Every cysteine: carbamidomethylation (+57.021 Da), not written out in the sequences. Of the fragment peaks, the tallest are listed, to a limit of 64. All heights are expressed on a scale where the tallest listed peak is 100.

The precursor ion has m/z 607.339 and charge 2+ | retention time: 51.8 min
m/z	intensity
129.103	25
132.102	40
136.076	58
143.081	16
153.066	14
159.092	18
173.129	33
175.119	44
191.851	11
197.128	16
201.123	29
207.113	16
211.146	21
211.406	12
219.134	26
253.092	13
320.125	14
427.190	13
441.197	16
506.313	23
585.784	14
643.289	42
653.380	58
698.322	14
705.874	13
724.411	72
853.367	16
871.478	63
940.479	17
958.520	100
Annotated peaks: 175.119 y1; 506.313 y4; 653.380 y5; 724.411 y6; 871.478 y7; 958.520 y8; 143.081 b2; 173.129 LS-CO internal; 201.123 LS internal
Sequence: AALSFAFAFLR (0.99)
Elemental formula: C60H88N14O13 | Calculated monoisotopic mass: 1212.6655 Da | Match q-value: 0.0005 | Organism: Homo sapiens | Residues the ladder does not order: A8-L10

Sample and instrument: Sampled organism(s): Homo sapiens. Recorded for this sample: strain: HEK293T; material: cells; genotype: overexpression of GFP-USF2; treatment: GFP-Trap pull-down (bait GFP-USF2); extract: GFP-Trap eluate. The peptides come from proteins digested with trypsin. Spectra were acquired by HCD fragmentation; the instrument was Orbitrap Exploris 240.